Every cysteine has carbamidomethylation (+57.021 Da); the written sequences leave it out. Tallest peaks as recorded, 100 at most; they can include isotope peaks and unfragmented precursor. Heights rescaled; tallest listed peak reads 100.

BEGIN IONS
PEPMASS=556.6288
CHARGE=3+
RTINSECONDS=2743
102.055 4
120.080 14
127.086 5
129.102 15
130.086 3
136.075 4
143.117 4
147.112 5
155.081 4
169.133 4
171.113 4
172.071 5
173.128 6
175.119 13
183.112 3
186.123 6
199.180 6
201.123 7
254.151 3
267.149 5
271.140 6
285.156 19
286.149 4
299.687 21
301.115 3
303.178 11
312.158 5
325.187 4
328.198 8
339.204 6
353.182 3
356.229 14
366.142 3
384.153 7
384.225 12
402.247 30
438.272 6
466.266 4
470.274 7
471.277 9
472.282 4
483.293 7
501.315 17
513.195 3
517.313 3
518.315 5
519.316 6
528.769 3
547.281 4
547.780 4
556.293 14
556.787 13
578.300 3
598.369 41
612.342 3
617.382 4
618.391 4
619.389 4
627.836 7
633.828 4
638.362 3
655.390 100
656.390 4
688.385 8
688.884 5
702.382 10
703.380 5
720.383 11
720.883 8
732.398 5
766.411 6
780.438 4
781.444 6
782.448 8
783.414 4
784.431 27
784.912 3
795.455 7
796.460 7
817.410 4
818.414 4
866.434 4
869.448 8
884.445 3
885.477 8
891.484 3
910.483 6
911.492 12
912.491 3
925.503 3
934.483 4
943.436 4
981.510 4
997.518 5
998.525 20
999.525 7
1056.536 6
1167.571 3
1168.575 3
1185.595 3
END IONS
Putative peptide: LGNVVEGNTEGPVVQR - very high
Modified residues: none
Monoisotopic mass: 1666.8638 Da
Matched intensity: 51%
Cleavages seen: 13 of 15
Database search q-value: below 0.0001
Residues whose order the peaks leave open: L1-G2, G7-N8
Explained peaks: 175.119 y1, 303.178 y2, 402.247 y3, 501.315 y4, 598.369 y5, 299.687 y5^2+, 655.390 y6, 328.198 y6^2+, 784.431 y7, 885.477 y8, 1056.536 y10, 1185.595 y11, 171.113 b2, 285.156 b3, 384.225 b4, 483.293 b5, 612.342 b6, 884.445 b9, 1167.571 b12, 286.149 y2-NH3, 638.362 y6-NH3, 981.510 y9-H2O, 633.828 y12-H2O^2+, 466.266 b5-NH3, 866.434 b9-H2O, 143.117 a2, 356.229 a4, 127.086 internal-GP-CO, 155.081 internal-GP, 172.071 internal-GN, 254.151 internal-GPV, 271.140 internal-GNV, 301.115 internal-EGN, 102.055 Imm-E, 656.390 y6 iso1, 1168.575 b12 iso1

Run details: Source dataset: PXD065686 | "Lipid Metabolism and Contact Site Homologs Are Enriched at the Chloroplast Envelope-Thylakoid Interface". Organism of origin: Lathyrus oleraceus. Recorded for this sample: material: chloroplast membrane fraction; extract: sucrose gradient membrane fraction, in-gel tryptic digest. Proteins were subjected to digestion with trypsin. Instrument of acquisition: Orbitrap Eclipse.